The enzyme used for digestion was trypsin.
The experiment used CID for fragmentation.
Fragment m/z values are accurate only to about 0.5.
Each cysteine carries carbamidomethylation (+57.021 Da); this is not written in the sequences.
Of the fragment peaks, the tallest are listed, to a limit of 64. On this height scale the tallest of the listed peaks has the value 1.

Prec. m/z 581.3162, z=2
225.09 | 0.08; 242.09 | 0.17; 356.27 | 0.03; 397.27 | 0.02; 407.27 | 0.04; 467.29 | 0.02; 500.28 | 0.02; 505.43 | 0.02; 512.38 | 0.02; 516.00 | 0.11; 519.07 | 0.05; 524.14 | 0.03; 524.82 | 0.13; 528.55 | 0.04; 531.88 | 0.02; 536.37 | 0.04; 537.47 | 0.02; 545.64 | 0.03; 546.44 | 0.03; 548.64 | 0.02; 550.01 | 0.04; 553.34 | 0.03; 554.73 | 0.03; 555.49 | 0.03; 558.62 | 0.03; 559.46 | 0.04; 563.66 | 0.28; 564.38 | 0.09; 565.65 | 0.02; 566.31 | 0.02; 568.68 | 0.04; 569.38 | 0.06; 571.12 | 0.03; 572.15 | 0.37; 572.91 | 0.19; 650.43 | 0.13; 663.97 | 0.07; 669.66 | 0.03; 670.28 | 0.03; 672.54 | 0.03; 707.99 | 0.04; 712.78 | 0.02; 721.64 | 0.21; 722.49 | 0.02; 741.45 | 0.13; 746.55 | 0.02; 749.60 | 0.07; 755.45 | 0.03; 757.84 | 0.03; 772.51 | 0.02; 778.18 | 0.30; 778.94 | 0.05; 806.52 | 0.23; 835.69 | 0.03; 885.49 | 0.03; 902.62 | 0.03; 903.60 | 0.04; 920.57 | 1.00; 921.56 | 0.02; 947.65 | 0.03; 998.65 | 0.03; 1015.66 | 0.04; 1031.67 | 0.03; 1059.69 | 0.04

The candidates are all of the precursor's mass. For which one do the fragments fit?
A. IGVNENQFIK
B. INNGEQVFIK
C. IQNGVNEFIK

C, peptide IQNGVNEFIK. b and y ions with a match: 6 for A, 7 for B and 13 for C.

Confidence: 99%
Peak annotations: y8 (920.57), precursor-18^2 (572.15), y7 (806.52), b2 (242.09), y9^2 (524.82), y5 (650.43), y9-18^2 (516.00), b2-17 (225.09), y4 (536.37), y8-17 (903.60), y3 (407.27), b9 (1015.66), b7 (755.45), y9-17 (1031.67), b9-17 (998.65), b3 (356.27), b8-17 (885.49), b5 (512.38), y8 iso1 (921.56)